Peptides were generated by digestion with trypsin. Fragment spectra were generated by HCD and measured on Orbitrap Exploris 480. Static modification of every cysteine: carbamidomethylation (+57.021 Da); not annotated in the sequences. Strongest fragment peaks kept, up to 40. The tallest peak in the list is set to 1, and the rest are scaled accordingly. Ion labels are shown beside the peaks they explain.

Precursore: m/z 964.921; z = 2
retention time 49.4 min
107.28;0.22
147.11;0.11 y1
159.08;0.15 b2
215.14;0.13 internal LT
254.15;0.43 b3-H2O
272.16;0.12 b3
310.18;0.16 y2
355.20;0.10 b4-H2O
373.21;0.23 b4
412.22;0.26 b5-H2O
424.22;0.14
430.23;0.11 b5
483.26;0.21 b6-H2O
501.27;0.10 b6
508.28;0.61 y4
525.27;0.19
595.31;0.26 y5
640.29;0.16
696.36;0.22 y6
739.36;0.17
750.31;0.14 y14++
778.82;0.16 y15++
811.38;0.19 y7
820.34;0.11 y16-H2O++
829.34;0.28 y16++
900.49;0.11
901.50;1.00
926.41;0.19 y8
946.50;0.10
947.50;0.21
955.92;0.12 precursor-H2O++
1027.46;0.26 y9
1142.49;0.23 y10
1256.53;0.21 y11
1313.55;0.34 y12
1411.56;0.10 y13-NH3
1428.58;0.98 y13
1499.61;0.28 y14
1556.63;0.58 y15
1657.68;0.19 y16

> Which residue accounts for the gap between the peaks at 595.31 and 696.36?
The spacing of 101.05 matches threonine (T), whose residue mass is 101.05.

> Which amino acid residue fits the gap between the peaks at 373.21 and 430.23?
A residue mass of 57.02, that of glycine (G), matches the observed gap of 57.02.

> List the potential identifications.
ASLTGADGNDTDDTSPTYK
How sure: 99%

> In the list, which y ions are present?
y1, y2, y4, y5, y6, y7, y8, y9, y10, y11, y12, y13, y14, y15 and y16.

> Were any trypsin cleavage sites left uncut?
There are none.

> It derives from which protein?
Putative RNA polymerase-binding protein DksA (DW712_12070, A0A139KN34, Bacteroides intestinalis), residues 35 to 53; the same sequence is also encoded elsewhere (other genes: 1).

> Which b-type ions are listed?
b2, b3, b4, b5 and b6.